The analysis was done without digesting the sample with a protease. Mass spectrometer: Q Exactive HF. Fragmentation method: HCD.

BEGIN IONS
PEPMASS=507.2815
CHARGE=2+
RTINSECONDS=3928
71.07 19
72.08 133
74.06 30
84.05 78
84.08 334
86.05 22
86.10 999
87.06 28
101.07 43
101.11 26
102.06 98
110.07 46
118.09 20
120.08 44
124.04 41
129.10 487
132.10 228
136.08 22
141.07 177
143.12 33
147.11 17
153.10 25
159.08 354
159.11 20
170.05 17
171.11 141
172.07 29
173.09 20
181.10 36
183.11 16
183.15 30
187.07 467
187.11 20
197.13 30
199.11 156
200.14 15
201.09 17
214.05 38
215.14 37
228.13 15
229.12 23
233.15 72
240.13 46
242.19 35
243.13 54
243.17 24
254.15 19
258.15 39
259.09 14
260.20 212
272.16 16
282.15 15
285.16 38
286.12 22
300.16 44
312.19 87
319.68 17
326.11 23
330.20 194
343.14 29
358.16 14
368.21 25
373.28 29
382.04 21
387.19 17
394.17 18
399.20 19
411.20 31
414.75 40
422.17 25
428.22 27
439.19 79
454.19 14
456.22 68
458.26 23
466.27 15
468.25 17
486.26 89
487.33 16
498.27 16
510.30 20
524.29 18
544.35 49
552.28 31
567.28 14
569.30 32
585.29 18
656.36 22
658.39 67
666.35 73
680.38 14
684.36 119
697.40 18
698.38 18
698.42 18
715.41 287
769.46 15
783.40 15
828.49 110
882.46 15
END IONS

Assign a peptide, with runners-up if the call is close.
KEEVPTPTL, probability 99%

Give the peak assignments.
72.08 → immonium V
74.06 → immonium T
84.05 → immonium E-H2O
84.08 → immonium K-NH3
86.10 → immonium L/I
101.11 → a1
102.06 → immonium E
132.10 → y1
215.14 → y2-H2O
233.15 → y2
240.13 → b2-H2O
258.15 → b2
312.19 → y3-H2O
330.20 → y3
358.16 → int(EEV)
387.19 → b3
458.26 → a4
468.25 → b4-H2O
486.26 → b4
498.27 → precursor-H2O++
510.30 → y5-H2O
656.36 → a6
666.35 → b6-H2O
684.36 → b6
882.46 → b8
Probably mixed in: GELGNGNIKL, 2+, precursor 507.78. Ions: b2 187.07, y2 260.20, b3 300.16, y3 373.28, y4 487.33, y5 544.35, y6 658.39, y7 715.41, y8 828.49